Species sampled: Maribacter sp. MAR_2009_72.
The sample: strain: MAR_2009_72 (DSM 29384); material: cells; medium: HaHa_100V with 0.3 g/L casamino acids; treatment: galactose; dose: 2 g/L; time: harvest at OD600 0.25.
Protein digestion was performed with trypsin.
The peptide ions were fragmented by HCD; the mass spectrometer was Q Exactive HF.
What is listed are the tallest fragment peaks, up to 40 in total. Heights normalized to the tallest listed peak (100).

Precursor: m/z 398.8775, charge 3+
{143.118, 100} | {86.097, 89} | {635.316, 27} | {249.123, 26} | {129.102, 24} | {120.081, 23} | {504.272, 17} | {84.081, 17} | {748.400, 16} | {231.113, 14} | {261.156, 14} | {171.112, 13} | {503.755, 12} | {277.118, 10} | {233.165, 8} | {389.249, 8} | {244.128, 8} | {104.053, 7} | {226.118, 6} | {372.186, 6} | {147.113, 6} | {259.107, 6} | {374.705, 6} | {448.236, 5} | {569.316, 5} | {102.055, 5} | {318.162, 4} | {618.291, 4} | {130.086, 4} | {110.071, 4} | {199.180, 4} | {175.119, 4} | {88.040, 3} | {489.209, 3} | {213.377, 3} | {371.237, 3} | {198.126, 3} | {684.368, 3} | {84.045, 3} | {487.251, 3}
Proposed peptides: {"GIEFLMDKNK": 0.99}
Modifications: none
Molecular formula: C53H87N13O16S
Matched intensity: 89%
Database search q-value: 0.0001
Assignments:
* 143.118 = a2+
* 86.097 = immonium L/I
* 635.316 = y5+
* 249.123 = EF-CO internal
* 129.102 = y1-H2O+
* 120.081 = immonium F
* 504.272 = y4+
* 84.081 = immonium K-NH3
* 748.400 = y6+
* 261.156 = y2+
* 171.112 = b2+
* 503.755 = y8-H2O++
* 277.118 = EF internal
* 389.249 = y3+
* 244.128 = y2-NH3+
* 104.053 = immonium M
* 147.113 = y1+
* 259.107 = EF-H2O internal
* 374.705 = y6++
* 448.236 = y7++
* 102.055 = immonium E
* 318.162 = y5++
* 618.291 = y5-NH3+
* 130.086 = y1-NH3+
* 88.040 = immonium D
* 489.209 = MDKN internal
* 371.237 = y3-H2O+
* 84.045 = immonium E-H2O
* 487.251 = y4-NH3+